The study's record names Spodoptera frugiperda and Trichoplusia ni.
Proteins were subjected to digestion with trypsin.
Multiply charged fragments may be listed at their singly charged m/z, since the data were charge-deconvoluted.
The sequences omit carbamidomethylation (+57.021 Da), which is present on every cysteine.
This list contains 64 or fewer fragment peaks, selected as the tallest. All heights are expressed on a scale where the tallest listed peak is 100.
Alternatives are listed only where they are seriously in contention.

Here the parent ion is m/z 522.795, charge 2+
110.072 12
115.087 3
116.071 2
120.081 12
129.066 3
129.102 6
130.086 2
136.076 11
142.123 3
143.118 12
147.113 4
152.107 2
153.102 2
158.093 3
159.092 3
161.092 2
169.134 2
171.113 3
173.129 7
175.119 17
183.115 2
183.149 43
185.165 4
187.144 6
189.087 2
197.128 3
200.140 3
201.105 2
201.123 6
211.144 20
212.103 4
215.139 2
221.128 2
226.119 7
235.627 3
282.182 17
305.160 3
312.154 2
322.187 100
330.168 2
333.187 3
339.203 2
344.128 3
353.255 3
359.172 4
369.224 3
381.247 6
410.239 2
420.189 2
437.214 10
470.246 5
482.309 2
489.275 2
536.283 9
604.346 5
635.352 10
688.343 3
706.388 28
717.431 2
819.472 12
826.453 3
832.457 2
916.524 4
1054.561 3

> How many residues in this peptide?
8 residues.

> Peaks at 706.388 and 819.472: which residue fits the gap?
Measured gap 113.084 versus residue mass 113.084: a match to leucine or isoleucine (L/I).

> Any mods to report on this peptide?
Modifications to report: none.

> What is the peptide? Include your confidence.
QPLWHHVK
Probability correct: 85%
Alternatives: other [15%]

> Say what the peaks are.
{"147.113": "y1", "706.388": "y5", "819.472": "y6", "410.239": "y6^2", "916.524": "y7", "226.119": "b2", "339.203": "b3", "129.102": "y1-18", "130.086": "y1-17", "110.072": "H immonium", "159.092": "W immonium"}